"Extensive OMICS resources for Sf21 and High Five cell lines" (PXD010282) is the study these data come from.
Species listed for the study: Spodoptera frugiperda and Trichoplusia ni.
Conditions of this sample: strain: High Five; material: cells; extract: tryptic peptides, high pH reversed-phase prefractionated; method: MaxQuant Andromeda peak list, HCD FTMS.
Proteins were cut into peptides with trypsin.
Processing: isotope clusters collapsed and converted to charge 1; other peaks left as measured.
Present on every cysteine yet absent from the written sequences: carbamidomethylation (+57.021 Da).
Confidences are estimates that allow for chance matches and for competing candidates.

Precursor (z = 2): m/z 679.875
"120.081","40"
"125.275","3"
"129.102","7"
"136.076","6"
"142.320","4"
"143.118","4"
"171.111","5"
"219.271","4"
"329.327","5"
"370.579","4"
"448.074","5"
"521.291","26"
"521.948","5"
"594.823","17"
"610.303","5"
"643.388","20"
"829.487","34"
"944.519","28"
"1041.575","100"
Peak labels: y5 at 643.388, y7 +SV at 829.487, y8 +D at 944.519, y9 +P at 1041.575, y9++ at 521.291, y10++ +F at 594.823, b2 +GL at 171.111, a2 at 143.118, immonium F at 120.081
Peptide: GLFPDSVNILQR, probability 90%
Modifications: none
Chemical formula: C61H99N17O18
Share of listed intensity explained: 85%
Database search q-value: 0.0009
Source protein: Uncharacterized protein LOC113500038 isoform X6 (LOC113500038, A0A7E5W765)
Protein positions: 2-13
Organism: Trichoplusia ni
Neutral mass: 1357.735 Da